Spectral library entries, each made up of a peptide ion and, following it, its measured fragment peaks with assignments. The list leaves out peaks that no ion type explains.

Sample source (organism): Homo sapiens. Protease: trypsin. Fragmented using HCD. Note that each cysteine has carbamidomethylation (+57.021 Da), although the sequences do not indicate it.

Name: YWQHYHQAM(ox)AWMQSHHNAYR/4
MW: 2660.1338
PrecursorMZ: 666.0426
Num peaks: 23
110.072 30 immonium H
136.076 83 immonium Y
159.092 25 immonium W
175.120 37 y1
301.131 24 internal HY
322.156 94 a2
350.151 100 b2
409.221 18 y3
522.231 23 b7 2+
523.268 49 y4
572.264 16 y9 2+
615.268 18 b4
631.268 16 b9 2+
660.324 65 y5
700.819 18 y11 2+
701.321 21 y11 2+ 13C
728.652 19 y17 3+
765.340 17 y12-H2O 2+
778.346 23 b5
797.391 16 y6
809.859 22 y13 2+
884.415 23 y7
915.391 27 b6
Match confidence: 0.99

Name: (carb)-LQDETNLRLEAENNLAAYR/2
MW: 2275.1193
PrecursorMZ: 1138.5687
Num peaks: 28
136.075 3 immonium Y
157.097 2 b1
175.119 12 y1
244.093 2 internal QD
285.156 2 b2
321.155 6 y2-NH3
338.183 4 y2
383.155 2 b3-NH3
392.192 3 y3-NH3
409.219 3 y3
463.230 2 y4-NH3
480.256 3 y4
529.223 2 b4
593.341 2 y5
766.910 3 y13 2+
821.428 7 y7
874.457 7 y15 2+
938.977 22 y16 2+
950.466 2 y8
996.482 2 y17 2+
1021.503 10 y9
1130.052 100 precursor-NH3 2+
1150.547 5 y10
1255.633 3 b10
1263.631 9 y11
1402.703 5 y12-NH3
1455.703 3 b12
1629.821 2 y14-NH3
Match confidence: 0.99